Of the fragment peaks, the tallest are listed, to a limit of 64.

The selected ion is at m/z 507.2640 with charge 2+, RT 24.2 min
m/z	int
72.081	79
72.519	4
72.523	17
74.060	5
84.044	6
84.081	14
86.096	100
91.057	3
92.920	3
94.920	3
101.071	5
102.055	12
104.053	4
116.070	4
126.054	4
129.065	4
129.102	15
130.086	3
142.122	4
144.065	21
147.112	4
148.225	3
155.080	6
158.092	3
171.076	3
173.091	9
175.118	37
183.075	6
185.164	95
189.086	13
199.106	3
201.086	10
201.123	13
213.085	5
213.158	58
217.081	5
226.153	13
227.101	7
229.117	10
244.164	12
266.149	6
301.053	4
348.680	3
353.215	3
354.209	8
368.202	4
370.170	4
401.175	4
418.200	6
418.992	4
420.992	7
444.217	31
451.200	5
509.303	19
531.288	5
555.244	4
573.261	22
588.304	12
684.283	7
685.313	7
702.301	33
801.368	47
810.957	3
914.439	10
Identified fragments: 175.118 y1+, 444.217 y4+, 573.261 y5+, 702.301 y6+, 801.368 y7+, 213.158 b2+, 158.092 y1-NH3+, 370.170 y3-NH3+, 555.244 y5-H2O+, 684.283 y6-H2O+, 185.164 a2+, 155.080 GP internal, 201.123 VE-CO internal, 213.085 PD internal, 229.117 VE internal, 72.081 immonium V, 84.044 immonium E-H2O, 86.096 immonium L/I, 102.055 immonium E
First choice: VLVEEGPDR
Assignment confidence: 0.99
Modified residues: none | Monoisotopic mass: 1012.5189 Da | Explained intensity: 65% | Cleavages seen: 5 of 8 | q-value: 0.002 | From protein: L-aspartate oxidase (nadB, A0A0K2GI08) | Precursor neutral mass: 1012.513 Da | Residues whose order the peaks leave open: V1-L2, G6-D8

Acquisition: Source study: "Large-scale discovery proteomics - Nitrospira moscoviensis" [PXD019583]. The sample comes from Nitrospira moscoviensis. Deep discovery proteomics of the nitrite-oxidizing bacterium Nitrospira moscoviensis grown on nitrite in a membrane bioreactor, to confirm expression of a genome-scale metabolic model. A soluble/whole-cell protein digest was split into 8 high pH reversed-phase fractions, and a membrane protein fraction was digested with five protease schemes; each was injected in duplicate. Conditions of this sample: run type: fraction series; strain: M-1; genome: NZ_CP011801.1; material: cells; medium: NOB mineral salts medium with nitrite; setting: membrane bioreactor, steady state; extract: soluble protein fraction, high pH reversed-phase fractionated; fraction: high pH fraction 1. The proteins had been digested by trypsin. Measured on Q Exactive.